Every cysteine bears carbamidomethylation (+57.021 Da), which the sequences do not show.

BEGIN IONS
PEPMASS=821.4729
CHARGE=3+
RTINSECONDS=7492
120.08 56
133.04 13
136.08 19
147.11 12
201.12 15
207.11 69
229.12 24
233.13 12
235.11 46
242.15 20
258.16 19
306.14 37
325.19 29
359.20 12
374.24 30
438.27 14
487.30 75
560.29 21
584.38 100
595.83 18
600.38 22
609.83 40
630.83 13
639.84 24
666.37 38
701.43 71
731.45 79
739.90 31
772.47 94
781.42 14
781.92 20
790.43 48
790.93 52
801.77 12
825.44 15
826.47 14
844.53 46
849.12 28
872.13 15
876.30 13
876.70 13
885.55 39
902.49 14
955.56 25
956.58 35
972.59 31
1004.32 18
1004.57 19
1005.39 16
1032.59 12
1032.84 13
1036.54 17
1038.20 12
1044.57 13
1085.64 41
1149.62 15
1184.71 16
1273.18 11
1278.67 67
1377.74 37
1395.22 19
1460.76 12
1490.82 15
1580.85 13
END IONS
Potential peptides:
1. SFAATISRTTLEVLQLFPINIK	secure
PTMs: none
Calculated monoisotopic mass: 2461.3944 Da
Matched intensity: 42%
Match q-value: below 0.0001
Precursor neutral mass: 2461.397 Da
Fragment assignments: {"147.11": "y1", "374.24": "y3", "584.38": "y5", "731.45": "y6", "844.53": "y7", "972.59": "y8", "235.11": "b2", "306.14": "b3", "1036.54": "b10", "1149.62": "b11", "1278.67": "b12", "639.84": "b12²⁺", "1377.74": "b13", "1490.82": "b14", "955.56": "y8-NH3", "630.83": "b12-H2O²⁺", "207.11": "a2", "325.19": "int. PIN", "359.20": "int. RTT", "438.27": "int. PINI", "120.08": "Imm-F"}

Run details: Proteolysis: trypsin. Fragmentation by HCD; spectra measured on Orbitrap Exploris 480.